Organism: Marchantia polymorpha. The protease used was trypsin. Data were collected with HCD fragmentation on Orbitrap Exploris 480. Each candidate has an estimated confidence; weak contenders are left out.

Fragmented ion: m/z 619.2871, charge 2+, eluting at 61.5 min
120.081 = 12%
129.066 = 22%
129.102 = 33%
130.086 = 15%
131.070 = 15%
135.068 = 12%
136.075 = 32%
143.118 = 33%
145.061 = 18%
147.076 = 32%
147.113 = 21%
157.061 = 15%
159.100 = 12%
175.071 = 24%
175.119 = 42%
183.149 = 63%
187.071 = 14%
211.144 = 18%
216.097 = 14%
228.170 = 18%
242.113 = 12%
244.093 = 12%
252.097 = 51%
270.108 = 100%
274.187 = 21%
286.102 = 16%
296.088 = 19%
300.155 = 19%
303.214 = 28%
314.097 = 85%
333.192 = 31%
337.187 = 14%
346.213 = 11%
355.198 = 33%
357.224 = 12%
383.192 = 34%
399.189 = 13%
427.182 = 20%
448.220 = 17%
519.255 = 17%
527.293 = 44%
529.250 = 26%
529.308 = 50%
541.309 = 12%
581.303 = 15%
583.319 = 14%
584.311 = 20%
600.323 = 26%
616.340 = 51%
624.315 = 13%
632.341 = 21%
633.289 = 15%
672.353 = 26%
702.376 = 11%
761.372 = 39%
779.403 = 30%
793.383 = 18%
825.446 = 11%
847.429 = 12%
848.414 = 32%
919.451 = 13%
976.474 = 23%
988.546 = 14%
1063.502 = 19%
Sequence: SSSGASELADWK
Chance of being right: 99%
Other possibilities: -
Mods: none | Cleavages seen: 9 of 11 | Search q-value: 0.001 | Protein: Uncharacterized protein (Mp_1g10040, A0AAF6ANH6)
What each peak is: 129.102 -> y1-H2O | 147.076 -> a2 | 848.414 -> y7 | 333.192 -> y2 | 175.071 -> b2 | 976.474 -> y9 | 147.113 -> y1 | 632.341 -> y5 | 300.155 -> int LAD | 1063.502 -> y10 | 448.220 -> y3 | 519.255 -> y4 | 157.061 -> b2-H2O | 130.086 -> y1-NH3 | 216.097 -> int SGA | 919.451 -> y8 | 244.093 -> b3-H2O